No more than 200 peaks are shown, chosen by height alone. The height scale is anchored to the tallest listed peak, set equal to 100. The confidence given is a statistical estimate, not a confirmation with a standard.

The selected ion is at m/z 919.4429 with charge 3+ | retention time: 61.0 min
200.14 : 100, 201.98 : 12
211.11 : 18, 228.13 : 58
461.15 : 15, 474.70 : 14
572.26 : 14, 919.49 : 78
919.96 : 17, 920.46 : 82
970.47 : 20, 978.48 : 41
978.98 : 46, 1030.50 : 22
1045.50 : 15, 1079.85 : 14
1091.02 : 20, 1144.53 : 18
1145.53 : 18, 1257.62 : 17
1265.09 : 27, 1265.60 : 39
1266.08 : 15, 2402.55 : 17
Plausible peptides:
  NLSDEEISQQLNQLNSSHQEAIMK 60%
  none of these 40%
Peak identities: 200.14 = a2; 228.13 = b2; 978.98 = y17++ 13C; 978.48 = y17++; 1265.09 = y22++; 1030.50 = y9; 1091.02 = y19-NH3++; 1144.53 = b10; 1145.53 = b10 13C; 211.11 = b2-NH3; 1257.62 = b11; 461.15 = int SDEE

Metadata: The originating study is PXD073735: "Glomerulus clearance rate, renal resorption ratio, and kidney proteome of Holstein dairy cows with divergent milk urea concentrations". Sample from Bos taurus. Experimental condition: strain: German Holstein; material: kidney cortex and medulla; medium: total mixed ration, 15% crude protein. The digestion used trypsin. Instrument for these spectra: Q Exactive HF.